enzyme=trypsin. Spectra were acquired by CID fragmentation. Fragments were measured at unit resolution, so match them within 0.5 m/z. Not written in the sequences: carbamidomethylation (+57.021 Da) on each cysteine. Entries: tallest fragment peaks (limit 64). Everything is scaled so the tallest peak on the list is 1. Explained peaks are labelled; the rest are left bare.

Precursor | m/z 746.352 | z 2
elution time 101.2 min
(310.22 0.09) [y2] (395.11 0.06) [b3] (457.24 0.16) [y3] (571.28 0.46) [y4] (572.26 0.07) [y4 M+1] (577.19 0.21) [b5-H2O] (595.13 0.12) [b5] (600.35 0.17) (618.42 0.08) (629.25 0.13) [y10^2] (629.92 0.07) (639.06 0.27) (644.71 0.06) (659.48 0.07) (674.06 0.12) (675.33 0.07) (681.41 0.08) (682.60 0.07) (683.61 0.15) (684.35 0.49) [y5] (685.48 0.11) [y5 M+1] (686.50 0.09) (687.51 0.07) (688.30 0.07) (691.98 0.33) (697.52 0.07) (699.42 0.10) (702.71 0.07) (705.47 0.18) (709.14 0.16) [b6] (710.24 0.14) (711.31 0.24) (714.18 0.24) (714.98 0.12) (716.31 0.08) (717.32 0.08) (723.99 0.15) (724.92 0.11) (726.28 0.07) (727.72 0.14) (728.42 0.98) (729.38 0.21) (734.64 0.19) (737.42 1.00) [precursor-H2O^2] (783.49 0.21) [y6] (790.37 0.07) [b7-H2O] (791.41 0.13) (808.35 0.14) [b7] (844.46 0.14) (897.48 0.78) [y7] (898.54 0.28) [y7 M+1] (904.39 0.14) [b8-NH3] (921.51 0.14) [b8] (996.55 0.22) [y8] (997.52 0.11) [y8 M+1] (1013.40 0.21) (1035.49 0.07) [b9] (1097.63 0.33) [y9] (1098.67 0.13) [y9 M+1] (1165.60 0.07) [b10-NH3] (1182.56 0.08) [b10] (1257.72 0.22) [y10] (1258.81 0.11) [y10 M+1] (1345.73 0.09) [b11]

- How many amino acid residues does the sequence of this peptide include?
  The peptide is 12 residues long.

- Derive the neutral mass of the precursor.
  With 1.00728 as the proton mass, (m/z − 1.00728) × 2 = 1490.689 Da.

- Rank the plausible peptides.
  - M[Oxidation]SCTVNVLNFYK, probability 99%